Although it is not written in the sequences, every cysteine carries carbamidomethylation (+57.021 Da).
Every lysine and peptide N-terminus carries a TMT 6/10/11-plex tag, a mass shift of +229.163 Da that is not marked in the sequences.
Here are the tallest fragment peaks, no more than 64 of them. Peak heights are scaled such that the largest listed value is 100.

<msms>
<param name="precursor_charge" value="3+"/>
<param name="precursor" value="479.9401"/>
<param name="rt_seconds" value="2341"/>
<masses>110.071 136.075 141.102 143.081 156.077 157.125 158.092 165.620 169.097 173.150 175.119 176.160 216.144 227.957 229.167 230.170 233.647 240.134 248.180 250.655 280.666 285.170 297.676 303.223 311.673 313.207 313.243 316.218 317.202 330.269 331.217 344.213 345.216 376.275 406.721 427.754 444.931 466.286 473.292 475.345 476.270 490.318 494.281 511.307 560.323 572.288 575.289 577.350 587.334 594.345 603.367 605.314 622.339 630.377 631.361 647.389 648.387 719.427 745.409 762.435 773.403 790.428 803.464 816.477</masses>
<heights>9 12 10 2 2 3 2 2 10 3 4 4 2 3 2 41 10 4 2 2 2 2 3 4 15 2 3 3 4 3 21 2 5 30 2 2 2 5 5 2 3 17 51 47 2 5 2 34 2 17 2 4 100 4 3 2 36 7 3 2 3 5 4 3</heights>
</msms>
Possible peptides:
1. TYQPAASNK: 99%
Mods: only the fixed ones
Error: -3.1 ppm
Share of listed intensity explained: 73%
Bonds covered: 8 of 8
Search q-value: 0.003
Source protein: Uninflatable, isoform C (uif, E1JHA6)
Location: 1955-1963
Protein's organism: Drosophila melanogaster
Observed mass: 1436.798 Da
Cleavage: one end was not made by the enzyme
Fragment assignments: b3 (622.339); b2 (494.281); whole tag (230.170); y4 (648.387); y3 (577.350); y1 (376.275); b1 (331.217); a3 (594.345); y2 (490.318); Y immonium (136.075); int(PA) (169.097); int(PA-CO) (141.102); y5 (719.427); a2 (466.286); y2-NH3 (473.292); b5 (790.428); int(PAA) (240.134); y4-H2O (630.377); b3-NH3 (605.314); a1 (303.223); y4-NH3 (631.361); y6 (816.477); b5-NH3 (773.403); b2-H2O (476.270); a5 (762.435); y3-NH3 2+ (280.666); y3-NH3 (560.323); int(AA) (143.081)

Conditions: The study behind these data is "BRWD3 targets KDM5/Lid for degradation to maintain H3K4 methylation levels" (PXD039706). organism=Drosophila melanogaster. The sample: material: embryos; time: 18-24 h after egg laying; extract: anti-HA immunoprecipitation; mixed conditions: BRWD3-HA IP and Oregon-R control IP, 3 replicates each. The sample was digested using trypsin. How were the spectra acquired? On Orbitrap Fusion, using HCD.